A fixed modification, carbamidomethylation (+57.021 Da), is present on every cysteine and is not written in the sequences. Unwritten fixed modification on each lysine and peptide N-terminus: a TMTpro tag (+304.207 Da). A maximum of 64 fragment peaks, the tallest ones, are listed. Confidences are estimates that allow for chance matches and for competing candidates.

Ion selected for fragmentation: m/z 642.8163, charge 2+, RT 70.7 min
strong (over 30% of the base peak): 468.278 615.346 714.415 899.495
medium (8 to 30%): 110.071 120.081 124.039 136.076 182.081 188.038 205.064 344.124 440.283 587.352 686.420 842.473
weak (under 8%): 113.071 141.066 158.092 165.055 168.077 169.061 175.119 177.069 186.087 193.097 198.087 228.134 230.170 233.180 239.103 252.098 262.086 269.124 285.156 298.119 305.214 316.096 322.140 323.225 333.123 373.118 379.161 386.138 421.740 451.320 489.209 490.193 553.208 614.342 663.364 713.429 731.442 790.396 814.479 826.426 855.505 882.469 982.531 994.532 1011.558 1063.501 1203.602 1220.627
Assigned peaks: y1 +Y (182.081), y2 +G (239.103), y3 +M(ox) (386.138), b1 +Y (468.278), b2 +F (615.346), b3 +V (714.415), b4 +Q (842.473), b5 +G (899.495), y3-CH4SO (322.140), y4-CH4SO (379.161), b5-NH3 (882.469), b6-CH4SO (982.531), a1 (440.283), a2 (587.352), a3 (686.420), a4 (814.479), int(QG-CO) (158.092), int(GM(ox)-CO) (177.069), int(QG) (186.087), int(GM(ox)) (205.064), int(VQ) (228.134), int(GM(ox)G) (262.086), int(VQG) (285.156), int(QGM(ox)) (333.123), imm(F) (120.081), imm(Y) (136.076), whole tag (305.214)
What it could be:
1. YFVQGM(ox)GY: 99%
Modifications: oxidation on M6
Molecular formula: C54[13C]7H86N10[15N]2O16S
Mass error: -0.0 ppm
Share of listed intensity explained: 75%
Observed mass: 1283.618 Da

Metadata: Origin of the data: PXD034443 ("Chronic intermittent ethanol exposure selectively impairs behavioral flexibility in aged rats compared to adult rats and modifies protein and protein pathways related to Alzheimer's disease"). Sample species: Rattus norvegicus. Experimental condition: material: hippocampus; time: aged (70 weeks old at start); tmt mix: ethanol gavage and water gavage rats; fraction: 6. Digestion of the proteins employed trypsin. Acquired on Q Exactive HF.